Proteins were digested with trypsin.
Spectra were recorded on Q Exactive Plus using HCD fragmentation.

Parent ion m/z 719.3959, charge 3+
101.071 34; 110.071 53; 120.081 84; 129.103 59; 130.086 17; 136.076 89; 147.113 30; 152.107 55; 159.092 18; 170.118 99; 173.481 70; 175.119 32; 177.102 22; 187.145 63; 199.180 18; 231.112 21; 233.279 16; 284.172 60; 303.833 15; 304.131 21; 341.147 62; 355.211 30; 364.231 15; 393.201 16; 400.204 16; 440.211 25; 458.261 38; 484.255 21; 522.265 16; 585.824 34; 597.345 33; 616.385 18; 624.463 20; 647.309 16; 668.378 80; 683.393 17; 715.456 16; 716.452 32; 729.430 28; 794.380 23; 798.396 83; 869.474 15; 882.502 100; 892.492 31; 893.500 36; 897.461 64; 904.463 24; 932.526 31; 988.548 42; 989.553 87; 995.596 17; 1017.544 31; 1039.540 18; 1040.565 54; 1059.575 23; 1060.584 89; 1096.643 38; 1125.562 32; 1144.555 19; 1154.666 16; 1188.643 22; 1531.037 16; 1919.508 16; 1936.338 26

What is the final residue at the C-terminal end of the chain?
Residue: lysine (K).

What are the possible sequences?
- KSELPQDVYTIK[hydroxyisobutyryl]ALEAHK, probability 90%

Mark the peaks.
y1 147.113 | y2 284.172 | y3 355.211 | y4 484.255 | y5 597.345 | y6 668.378 | y7 882.502 | y8 995.596 | y9 1096.643 | b4 458.261 | b7 798.396 | b8 897.461 | y1-18 129.103 | y1-17 130.086 | b9-17^2+ 522.265 | b10-17 1144.555 | b15-18^2+ 892.492 | a8 869.474 | int. PQD 341.147 | imm. Q 101.071 | imm. H 110.071 | imm. Y 136.076